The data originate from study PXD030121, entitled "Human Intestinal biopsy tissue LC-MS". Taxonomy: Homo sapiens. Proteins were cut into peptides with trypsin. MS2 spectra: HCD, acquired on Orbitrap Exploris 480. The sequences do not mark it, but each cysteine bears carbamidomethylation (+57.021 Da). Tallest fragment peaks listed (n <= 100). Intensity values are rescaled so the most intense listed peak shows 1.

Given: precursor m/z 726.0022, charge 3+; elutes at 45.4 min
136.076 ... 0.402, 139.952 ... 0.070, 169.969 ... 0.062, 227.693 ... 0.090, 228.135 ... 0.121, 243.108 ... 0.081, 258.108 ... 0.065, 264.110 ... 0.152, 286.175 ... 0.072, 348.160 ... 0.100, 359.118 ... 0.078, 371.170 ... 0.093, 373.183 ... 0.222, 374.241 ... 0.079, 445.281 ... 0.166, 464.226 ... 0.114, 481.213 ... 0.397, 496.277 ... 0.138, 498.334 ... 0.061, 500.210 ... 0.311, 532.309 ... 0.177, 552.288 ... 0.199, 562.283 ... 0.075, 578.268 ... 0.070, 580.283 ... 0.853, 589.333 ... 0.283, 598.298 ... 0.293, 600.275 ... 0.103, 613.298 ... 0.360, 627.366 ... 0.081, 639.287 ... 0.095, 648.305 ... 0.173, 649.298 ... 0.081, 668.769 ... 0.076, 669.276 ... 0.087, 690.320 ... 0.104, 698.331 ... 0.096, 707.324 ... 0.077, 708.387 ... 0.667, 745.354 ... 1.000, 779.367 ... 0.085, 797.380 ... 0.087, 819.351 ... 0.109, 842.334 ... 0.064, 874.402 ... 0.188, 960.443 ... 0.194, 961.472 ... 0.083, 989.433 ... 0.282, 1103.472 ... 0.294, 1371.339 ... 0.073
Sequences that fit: {"NQQEIPSYLNDEPPEGSMK": "99%"}
PTMs: none | Chemical formula: C92H142N24O35S | Precursor error: +2.6 ppm | Backbone bonds with an ion: 11 of 18 | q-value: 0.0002 | Neutral mass: 2174.985 Da
Fragment annotation: imm. Y at 136.076 | LN internal at 228.135 | b2 at 243.108 | QE internal at 258.108 | y3-NH3 at 348.160 | NDE internal at 359.118 | b3 at 371.170 | y7++ at 373.183 | b4 at 500.210 | y11-NH3++ at 600.275 | b5 at 613.298 | y6 at 648.305 | y12++ at 690.320 | y7 at 745.354 | b7-H2O at 779.367 | b7 at 797.380 | y8 at 874.402 | b8 at 960.443 | y9 at 989.433 | y10 at 1103.472